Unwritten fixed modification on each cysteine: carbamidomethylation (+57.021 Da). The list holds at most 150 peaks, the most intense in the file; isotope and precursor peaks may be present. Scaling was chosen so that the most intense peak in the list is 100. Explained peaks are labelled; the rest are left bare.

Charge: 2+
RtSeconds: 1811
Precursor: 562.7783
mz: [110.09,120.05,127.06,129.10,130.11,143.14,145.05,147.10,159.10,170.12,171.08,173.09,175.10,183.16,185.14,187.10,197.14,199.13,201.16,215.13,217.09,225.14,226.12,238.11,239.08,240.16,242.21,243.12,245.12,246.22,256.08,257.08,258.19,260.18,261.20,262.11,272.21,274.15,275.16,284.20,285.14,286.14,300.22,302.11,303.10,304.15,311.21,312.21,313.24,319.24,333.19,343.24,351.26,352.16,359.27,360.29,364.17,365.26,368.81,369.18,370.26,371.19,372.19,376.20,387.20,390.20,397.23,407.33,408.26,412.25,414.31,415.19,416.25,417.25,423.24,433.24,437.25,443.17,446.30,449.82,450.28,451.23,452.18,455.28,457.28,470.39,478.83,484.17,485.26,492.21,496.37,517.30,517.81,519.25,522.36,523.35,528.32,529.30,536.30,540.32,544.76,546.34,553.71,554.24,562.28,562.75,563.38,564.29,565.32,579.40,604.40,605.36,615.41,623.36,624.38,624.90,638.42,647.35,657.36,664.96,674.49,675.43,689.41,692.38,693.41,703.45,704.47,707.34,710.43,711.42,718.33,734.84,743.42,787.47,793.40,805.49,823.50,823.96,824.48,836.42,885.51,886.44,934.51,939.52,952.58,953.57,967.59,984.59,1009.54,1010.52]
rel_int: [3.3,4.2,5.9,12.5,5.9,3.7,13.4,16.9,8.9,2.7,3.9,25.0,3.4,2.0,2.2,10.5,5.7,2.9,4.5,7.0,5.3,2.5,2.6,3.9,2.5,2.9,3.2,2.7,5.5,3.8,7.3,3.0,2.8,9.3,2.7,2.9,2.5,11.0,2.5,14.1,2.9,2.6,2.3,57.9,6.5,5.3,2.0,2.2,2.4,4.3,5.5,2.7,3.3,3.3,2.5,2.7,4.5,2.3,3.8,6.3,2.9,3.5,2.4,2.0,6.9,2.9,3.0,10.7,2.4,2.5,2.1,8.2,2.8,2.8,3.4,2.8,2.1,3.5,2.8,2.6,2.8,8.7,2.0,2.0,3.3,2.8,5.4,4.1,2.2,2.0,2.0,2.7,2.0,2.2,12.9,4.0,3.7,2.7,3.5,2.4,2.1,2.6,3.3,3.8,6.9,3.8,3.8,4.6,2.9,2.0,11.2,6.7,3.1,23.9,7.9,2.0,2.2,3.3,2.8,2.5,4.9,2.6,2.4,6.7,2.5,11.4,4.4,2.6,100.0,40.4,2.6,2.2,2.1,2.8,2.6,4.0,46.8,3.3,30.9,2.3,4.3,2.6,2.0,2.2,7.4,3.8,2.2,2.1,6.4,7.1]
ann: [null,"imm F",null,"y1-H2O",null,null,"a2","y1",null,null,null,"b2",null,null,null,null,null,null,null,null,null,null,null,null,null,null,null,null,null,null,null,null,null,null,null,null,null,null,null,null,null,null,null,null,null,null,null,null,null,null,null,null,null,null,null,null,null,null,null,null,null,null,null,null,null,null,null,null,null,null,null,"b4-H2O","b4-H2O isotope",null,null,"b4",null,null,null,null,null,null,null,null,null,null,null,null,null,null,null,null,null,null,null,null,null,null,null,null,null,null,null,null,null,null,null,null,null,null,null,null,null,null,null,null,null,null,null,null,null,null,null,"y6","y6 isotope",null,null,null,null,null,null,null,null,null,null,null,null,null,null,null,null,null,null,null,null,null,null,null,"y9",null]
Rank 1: DGLFETVSEK [probable, 85%]; else DGFLETVSEK [unlikely, 5%]
Calculated monoisotopic mass: 1123.5397 Da
Matched intensity: 11%
Precursor neutral mass: 1123.542 Da
Order not fixed by the main ion series: L3-F4, E5-E9

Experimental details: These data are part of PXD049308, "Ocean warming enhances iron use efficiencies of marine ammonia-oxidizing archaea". organism=Nitrosopumilus maritimus SCM1. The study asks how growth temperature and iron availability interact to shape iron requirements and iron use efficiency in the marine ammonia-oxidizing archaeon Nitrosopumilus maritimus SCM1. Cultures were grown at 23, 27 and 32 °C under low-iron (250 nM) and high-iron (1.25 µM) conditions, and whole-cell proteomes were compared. Mid-exponential cells; proteins extracted by modified bead-beating method, trypsin digested; LC-MS/MS on Dionex nanoLC coupled to Thermo Orbitrap Fusion. Sample details: strain: SCM1; material: whole cells; medium: trace metal clean medium with 1 mM ammonia. Proteolysis: trypsin. Measurements were performed with Orbitrap Fusion as the instrument. Fragment tolerance: 0.5 m/z.